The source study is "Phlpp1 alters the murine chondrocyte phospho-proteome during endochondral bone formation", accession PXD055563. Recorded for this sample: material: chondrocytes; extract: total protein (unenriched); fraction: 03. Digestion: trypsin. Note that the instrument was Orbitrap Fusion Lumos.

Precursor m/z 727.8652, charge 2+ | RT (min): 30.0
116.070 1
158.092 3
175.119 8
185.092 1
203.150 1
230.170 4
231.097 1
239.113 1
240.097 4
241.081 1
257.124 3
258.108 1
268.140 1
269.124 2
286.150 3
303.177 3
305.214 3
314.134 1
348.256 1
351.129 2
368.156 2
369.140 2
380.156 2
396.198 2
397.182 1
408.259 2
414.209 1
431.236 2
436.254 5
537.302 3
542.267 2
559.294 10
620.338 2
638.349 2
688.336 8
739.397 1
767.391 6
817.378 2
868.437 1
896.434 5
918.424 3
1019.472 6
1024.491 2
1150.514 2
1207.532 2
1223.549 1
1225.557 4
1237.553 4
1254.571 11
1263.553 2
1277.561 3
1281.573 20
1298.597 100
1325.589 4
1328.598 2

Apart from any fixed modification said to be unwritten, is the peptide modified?
Yes, modified as follows: a TMTpro tag on the N-terminus.

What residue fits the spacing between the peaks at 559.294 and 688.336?
The step is 129.042; glutamate (E) has residue mass 129.043 and matches it.

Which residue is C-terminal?
It is arginine (R).

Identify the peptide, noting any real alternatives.
* [TMTpro]-MTTEEQQQR	0.99

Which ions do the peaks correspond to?
158.09 [y1-NH3] | 175.12 [y1] | 286.15 [y2-NH3] | 303.18 [y2] | 305.21 [cleaved tag] | 408.26 [a1] | 414.21 [y3-NH3] | 431.24 [y3] | 436.25 [b1] | 537.30 [b2] | 542.27 [y4-NH3] | 559.29 [y4] | 620.34 [b3-H2O] | 638.35 [b3] | 688.34 [y5] | 739.40 [a4] | 767.39 [b4] | 817.38 [y6] | 868.44 [a5] | 896.43 [b5] | 918.42 [y7] | 1019.47 [y8] | 1024.49 [b6]

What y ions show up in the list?
y1, y2, y3, y4, y5, y6, y7 and y8.

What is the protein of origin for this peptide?
Interferon regulatory factor 2-binding protein 1 (Irf2bp1, Q8R3Y8), residues 395 to 403.

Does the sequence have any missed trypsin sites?
None present.

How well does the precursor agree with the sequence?
Calculation gives m/z 727.8651, hence an error of +0.2 ppm.